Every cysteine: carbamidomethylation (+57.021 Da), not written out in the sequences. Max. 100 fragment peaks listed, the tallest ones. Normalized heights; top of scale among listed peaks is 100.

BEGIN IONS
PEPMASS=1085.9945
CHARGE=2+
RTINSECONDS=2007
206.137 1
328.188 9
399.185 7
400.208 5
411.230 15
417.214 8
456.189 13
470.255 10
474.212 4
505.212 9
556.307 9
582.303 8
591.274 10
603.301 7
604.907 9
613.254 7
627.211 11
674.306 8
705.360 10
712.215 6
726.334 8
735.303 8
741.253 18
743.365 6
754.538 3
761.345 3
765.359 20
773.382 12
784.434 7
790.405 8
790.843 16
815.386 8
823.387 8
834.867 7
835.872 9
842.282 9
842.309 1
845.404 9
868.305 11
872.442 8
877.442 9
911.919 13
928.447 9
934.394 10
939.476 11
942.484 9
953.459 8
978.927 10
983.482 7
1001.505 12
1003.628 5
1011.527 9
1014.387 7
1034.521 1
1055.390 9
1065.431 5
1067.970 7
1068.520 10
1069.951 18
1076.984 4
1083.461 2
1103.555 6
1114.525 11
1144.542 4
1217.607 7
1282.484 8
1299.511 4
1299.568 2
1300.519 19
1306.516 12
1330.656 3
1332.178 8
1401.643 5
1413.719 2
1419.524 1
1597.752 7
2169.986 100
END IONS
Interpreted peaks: 627.21 = y4; 741.25 = y5 +N; 842.28 = y6 +T; 1299.51 = y11; 790.84 = y14^2 +PLA; 417.21 = b4; 591.27 = b6 +SS; 872.44 = b9 +PLA; 1001.51 = b10 +E; 1065.43 = y9-H2O; 1282.48 = y11-NH3; 934.39 = y17-H2O^2; 983.48 = b10-H2O; 1076.98 = precursor-H2O^2
Match: VVSMSSPLAESAGLTNCCCK
How sure: 0.90
Precursor error: +10.0 ppm; Share of listed intensity explained: 18%; Bonds covered: 7 of 19; From protein: Nudix hydrolase domain-containing protein (CHLRE_08g373550v5, A0A2K3DHJ1); Protein positions: 167-186; Stretches of unproven order: V1-M4, P7-A9, S11-L14, C17-K20

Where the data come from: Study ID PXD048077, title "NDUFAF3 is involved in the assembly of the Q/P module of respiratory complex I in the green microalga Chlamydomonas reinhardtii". Species: Chlamydomonas reinhardtii. The study asks how mitochondrial complex I, including the ferredoxin bridge and carbonic anhydrase domain, is assembled in Chlamydomonas reinhardtii, focusing on the assembly factor NDUFAF3. Mitochondria from a strain with C-terminally 3xFLAG-tagged NDUFAF3 were used for anti-FLAG immunoprecipitations, compared with wild-type mitochondria. Protein G immunoprecipitations with or without TYKY antibodies were also run, and interacting proteins were identified by mass spectrometry. The sample was digested using trypsin. For these measurements the instrument was Q Exactive.